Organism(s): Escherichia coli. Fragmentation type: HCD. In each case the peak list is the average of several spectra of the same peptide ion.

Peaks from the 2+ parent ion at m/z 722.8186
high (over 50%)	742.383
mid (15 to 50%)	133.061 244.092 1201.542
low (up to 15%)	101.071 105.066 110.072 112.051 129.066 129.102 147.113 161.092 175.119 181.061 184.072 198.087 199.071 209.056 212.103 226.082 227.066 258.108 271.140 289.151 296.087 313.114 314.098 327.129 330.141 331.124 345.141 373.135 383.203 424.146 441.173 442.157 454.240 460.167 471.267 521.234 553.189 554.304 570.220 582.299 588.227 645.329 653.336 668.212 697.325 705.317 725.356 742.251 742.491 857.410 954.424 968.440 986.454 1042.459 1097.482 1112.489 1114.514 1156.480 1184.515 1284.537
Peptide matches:
1. DQSQEDPREAQAA (0.99)
Formula: C56H89N19O26
Intensity explained: 77%
Backbone bonds with an ion: 8 of 12
Taxon: Escherichia coli
Fragment annotation: 161.092 y2; 289.151 y3; 645.329 y6; 742.383 y7; 857.410 y8; 986.454 y9; 1114.514 y10; 1201.542 y11; 244.092 b2; 331.124 b3; 588.227 b5; 1156.480 b10; 1284.537 b11; 271.140 y3-H2O; 725.356 y7-NH3; 968.440 y9-H2O; 1097.482 y10-NH3; 1184.515 y11-NH3; 226.082 b2-H2O; 227.066 b2-NH3; 313.114 b3-H2O; 314.098 b3-NH3; 441.173 b4-H2O; 442.157 b4-NH3; 570.220 b5-H2O; 258.108 internal QE; 327.129 internal SQE-H2O; 345.141 internal SQE; 373.135 internal QED; 383.203 internal PRE; 454.240 internal PREA; 460.167 internal SQED; 582.299 internal PREAQ; 653.336 internal PREAQA; 101.071 imm Q